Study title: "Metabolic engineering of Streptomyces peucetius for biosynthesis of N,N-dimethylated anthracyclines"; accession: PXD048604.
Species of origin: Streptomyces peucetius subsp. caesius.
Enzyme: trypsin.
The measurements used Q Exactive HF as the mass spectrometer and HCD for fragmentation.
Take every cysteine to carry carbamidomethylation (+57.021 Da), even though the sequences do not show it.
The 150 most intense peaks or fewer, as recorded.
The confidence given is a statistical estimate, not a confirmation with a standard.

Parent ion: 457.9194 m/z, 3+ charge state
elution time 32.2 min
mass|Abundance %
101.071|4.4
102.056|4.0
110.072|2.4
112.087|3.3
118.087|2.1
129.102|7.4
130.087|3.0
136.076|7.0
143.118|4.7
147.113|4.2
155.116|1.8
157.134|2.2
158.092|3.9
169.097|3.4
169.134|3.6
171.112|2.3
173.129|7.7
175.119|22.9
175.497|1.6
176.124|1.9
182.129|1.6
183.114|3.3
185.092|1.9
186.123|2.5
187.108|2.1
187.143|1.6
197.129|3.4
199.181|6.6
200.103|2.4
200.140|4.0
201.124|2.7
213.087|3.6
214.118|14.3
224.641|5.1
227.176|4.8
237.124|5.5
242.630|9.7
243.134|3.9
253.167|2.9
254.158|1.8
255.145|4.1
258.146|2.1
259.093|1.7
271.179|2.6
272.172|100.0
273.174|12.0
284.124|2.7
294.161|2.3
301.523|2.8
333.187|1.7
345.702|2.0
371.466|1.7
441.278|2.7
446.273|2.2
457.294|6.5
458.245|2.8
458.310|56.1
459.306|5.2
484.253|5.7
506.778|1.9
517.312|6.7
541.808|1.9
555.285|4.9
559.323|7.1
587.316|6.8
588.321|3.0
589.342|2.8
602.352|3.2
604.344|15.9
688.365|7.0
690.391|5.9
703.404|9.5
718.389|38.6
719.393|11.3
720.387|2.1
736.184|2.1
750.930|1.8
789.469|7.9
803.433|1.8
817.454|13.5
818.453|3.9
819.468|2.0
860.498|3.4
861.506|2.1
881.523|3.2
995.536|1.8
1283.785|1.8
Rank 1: LRVYGEVAPDPR 99%
PTMs: none; Monoisotopic mass: 1370.7306 Da; Precursor mass error: +4.2 ppm; Bond coverage: 6 of 11; Neutral mass: 1370.736 Da; Order taken from the database: L1-G5, P9-D10
Marked peaks: Imm-E at 102.056; Imm-R-NH3 at 112.087; Imm-Y at 136.076; int(VA-CO) at 143.118; y1-NH3 at 158.092; int(AP) at 169.097; int(VA) at 171.112; y1 at 175.119; y1 M+1 at 176.124; int(PD-CO) at 185.092; int(PD) at 213.087; y4++ at 242.630; y4++ M+1 at 243.134; b2-NH3 at 253.167; y2-NH3 at 255.145; y2 at 272.172; y2 M+1 at 273.174; int(APD) at 284.124; y4 at 484.253; y5 at 555.285; b5 at 589.342; a6 at 690.391; b6 at 718.389; b6 M+1 at 719.393; b7 at 817.454; b7 M+1 at 818.453